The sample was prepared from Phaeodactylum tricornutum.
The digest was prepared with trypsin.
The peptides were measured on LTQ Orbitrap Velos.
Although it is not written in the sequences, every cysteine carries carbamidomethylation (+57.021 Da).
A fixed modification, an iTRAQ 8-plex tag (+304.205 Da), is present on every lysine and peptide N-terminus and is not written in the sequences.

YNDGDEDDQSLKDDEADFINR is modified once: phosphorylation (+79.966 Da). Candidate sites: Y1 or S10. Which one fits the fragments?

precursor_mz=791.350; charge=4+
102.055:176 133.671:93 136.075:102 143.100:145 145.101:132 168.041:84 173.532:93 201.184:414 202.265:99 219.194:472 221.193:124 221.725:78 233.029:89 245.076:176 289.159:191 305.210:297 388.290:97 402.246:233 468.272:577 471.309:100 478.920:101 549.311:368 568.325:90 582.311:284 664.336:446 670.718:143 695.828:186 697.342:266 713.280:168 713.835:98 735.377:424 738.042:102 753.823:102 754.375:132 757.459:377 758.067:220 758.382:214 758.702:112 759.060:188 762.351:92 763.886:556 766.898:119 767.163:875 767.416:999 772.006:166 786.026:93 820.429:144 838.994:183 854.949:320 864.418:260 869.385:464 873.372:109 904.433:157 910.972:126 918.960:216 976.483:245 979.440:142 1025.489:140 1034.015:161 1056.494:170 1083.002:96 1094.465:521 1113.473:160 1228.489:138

The evidence from b1 at 468.272, b2 at 582.311 and b5 at 869.385 fits S10 and not Y1. The position is S10, as in YNDGDEDDQS(+79.97)LKDDEADFINR.

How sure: very high
Fragment ions:
  468.27 b1
  763.89 y10²⁺
  1094.47 y9
  869.39 b5
  664.34 y5
  735.38 y6
  549.31 y4
  854.95 y12-H3PO4²⁺
  305.21 intact tag
  582.31 b2
  697.34 b3
  864.42 y7
  976.48 y14-H3PO4²⁺
  402.25 y3
  918.96 y13-H3PO4²⁺
  289.16 y2
  102.06 immonium E
  245.08 internal DE
  1034.02 y15-H3PO4²⁺
  1113.47 b7
  820.43 y11²⁺
  979.44 y8
  1025.49 y14²⁺
  1228.49 b8
  754.38 b4
  136.08 immonium Y
  1083.00 y15²⁺